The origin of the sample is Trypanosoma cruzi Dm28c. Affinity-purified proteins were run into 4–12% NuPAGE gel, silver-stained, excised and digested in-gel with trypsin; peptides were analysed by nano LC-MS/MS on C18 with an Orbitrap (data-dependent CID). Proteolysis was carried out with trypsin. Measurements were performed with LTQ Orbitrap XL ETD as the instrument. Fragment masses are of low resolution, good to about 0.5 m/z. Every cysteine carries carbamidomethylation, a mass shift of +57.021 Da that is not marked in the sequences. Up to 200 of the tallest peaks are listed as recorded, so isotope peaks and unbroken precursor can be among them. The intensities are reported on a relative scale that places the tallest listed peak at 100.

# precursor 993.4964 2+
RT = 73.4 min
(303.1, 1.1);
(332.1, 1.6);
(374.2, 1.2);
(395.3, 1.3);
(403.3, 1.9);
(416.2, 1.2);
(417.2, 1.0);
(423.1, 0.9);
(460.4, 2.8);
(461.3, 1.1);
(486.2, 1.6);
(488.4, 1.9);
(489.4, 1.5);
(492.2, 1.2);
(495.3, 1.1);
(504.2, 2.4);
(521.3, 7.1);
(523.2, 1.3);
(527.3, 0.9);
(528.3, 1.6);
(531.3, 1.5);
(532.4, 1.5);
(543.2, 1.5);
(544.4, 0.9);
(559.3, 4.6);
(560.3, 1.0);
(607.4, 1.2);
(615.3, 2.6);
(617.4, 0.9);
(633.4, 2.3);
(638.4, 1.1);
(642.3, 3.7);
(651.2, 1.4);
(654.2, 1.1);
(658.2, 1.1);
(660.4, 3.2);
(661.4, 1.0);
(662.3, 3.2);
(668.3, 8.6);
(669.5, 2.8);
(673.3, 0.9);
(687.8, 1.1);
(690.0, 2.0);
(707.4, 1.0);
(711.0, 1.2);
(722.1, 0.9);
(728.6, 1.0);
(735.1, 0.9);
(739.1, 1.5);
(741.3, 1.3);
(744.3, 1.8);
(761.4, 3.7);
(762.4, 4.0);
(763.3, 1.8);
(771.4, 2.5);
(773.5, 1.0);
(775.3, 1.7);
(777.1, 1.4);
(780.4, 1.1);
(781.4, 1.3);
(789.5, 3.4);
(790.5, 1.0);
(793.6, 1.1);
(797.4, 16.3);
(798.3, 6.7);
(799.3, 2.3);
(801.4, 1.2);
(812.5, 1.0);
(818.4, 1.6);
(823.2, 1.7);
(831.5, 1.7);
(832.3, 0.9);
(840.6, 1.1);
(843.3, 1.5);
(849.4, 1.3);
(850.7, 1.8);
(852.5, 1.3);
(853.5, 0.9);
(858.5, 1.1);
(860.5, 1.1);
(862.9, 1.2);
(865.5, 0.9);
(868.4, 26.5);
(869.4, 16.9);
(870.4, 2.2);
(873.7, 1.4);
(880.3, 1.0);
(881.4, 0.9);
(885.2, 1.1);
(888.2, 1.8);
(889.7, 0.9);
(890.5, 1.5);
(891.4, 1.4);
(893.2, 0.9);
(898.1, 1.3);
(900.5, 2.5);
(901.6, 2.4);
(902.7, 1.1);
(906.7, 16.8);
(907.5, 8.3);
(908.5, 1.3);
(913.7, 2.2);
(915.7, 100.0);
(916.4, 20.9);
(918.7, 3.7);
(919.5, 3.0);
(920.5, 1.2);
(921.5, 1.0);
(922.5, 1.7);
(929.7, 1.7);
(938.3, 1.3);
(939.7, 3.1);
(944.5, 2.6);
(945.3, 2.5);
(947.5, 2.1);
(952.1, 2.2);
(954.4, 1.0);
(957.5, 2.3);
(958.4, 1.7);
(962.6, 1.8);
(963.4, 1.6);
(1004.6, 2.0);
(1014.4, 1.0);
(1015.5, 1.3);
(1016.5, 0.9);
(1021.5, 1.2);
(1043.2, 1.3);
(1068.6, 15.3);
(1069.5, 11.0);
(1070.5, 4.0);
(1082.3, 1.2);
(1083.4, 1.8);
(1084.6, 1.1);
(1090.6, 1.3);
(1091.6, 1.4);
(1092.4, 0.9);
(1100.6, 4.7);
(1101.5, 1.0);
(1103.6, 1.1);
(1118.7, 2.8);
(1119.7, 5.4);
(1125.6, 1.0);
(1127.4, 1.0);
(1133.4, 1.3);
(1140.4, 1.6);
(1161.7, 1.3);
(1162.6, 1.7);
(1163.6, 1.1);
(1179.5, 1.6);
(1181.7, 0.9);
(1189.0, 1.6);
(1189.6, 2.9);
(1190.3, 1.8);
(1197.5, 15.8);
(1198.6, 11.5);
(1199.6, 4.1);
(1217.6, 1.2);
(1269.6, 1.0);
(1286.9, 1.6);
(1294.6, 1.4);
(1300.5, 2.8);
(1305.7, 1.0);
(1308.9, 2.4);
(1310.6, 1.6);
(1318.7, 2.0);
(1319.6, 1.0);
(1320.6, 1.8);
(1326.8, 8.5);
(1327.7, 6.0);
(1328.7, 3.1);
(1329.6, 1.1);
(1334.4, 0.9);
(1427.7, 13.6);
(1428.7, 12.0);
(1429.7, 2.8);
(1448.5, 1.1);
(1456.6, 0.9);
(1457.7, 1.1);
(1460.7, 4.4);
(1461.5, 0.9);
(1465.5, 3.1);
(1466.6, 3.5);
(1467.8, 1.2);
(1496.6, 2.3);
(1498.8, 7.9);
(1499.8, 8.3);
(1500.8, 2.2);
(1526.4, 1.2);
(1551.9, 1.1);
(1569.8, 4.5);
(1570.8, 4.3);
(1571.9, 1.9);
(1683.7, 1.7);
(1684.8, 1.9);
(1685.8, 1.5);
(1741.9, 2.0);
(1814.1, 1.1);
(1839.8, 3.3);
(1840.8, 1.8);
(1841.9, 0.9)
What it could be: {"GVPYAATEESIAEFFAGVK": "99%"}
Modified residues: none; Precursor mass error: +0.0 ppm; Bonds covered: 12 of 18; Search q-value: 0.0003; Neutral mass: 1984.978 Da
Fragment ions: 521.3 (y(5)), 668.3 (y(6)), 797.4 (y(7)), 868.4 (y(8)), 1068.6 (y(10)), 1197.5 (y(11)), 1326.8 (y(12)), 1427.7 (y(13)), 1498.8 (y(14)), 1569.8 (y(15)), 915.7 (y(17)++), 559.3 (b(6)), 660.4 (b(7)), 789.5 (b(8)), 1189.6 (b(12)), 1465.5 (b(14)), 1839.8 (b(18)), 504.2 (y(5)-NH3), 906.7 (y(17)-H2O++), 642.3 (b(7)-H2O), 771.4 (b(8)-H2O), 900.5 (b(9)-H2O), 1100.6 (b(11)-H2O), 1300.5 (b(13)-H2O), 460.4 (a(5)), 761.4 (a(8)), 560.3 (b(6) isotope), 661.4 (b(7) isotope), 669.5 (y(6) isotope), 790.5 (b(8) isotope), 798.3 (y(7) isotope), 869.4 (y(8) isotope), 1069.5 (y(10) isotope), 1101.5 (b(11)-H2O isotope), 1198.6 (y(11) isotope), 1327.7 (y(12) isotope), 1428.7 (y(13) isotope), 1466.6 (b(14) isotope), 1499.8 (y(14) isotope), 1570.8 (y(15) isotope), 1840.8 (b(18) isotope)